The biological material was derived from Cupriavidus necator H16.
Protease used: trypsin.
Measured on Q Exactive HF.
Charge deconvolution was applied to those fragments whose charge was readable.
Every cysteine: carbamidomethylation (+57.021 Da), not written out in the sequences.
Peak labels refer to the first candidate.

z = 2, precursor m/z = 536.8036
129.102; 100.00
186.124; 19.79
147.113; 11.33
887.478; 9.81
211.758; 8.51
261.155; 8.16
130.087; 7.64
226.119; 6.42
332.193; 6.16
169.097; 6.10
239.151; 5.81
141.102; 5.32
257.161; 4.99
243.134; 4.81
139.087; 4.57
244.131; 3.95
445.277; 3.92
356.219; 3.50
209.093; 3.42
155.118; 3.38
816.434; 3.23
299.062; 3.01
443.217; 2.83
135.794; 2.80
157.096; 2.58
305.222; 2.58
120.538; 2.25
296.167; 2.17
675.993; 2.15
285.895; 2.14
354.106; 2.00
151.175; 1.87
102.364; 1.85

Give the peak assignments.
{"147.11": "y1 +K", "261.16": "y2 +N", "332.19": "y3 +A", "445.28": "y4 +L", "887.48": "y8", "186.12": "b2 +GK", "257.16": "b3 +A", "129.10": "y1-H2O", "130.09": "y1-NH3", "244.13": "y2-NH3", "169.10": "b2-NH3", "239.15": "b3-H2O", "356.22": "int. LEL", "443.22": "int. AELE"}

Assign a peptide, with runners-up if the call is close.
GKAELELANK
P(correct): 0.99

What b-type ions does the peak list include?
b2 and b3.

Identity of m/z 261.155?
m/z 261.155, ion y2, the last 2 residues (NK), charge 1+.